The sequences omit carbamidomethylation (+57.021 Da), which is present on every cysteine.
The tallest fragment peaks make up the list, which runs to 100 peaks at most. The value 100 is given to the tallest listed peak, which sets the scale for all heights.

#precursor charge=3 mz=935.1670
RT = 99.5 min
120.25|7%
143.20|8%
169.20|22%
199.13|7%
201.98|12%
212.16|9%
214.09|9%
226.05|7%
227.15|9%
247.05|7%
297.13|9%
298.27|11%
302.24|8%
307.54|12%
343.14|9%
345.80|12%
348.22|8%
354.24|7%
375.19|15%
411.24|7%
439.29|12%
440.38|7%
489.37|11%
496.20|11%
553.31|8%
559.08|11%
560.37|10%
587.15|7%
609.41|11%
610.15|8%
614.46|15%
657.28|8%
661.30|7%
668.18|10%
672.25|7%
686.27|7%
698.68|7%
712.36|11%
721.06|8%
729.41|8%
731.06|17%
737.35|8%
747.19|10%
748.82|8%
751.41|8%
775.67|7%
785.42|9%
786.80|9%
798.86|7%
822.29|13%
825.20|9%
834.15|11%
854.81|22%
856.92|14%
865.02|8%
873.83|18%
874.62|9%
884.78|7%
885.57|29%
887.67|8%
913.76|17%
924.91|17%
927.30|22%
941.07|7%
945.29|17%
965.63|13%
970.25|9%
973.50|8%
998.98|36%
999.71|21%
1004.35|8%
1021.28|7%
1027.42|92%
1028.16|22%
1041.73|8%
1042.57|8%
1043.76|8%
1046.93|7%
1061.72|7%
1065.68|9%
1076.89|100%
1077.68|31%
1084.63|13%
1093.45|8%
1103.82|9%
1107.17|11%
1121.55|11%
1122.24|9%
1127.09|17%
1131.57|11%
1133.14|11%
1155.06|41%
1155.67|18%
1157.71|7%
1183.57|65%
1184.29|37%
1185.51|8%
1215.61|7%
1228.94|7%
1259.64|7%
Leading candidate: unknown

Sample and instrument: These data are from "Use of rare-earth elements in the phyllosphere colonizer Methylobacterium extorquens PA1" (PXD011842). The sample under study is from Methylorubrum extorquens PA1. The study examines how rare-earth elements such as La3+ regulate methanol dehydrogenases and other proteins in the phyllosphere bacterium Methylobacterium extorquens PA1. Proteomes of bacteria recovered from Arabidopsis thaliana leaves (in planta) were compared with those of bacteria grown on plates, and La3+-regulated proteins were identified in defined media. Recorded for this sample: strain: PA1; material: bacterial cells. enzyme=trypsin. Run on Orbitrap Fusion, fragmented with HCD. Fragment masses are of low resolution, good to about 0.5 m/z.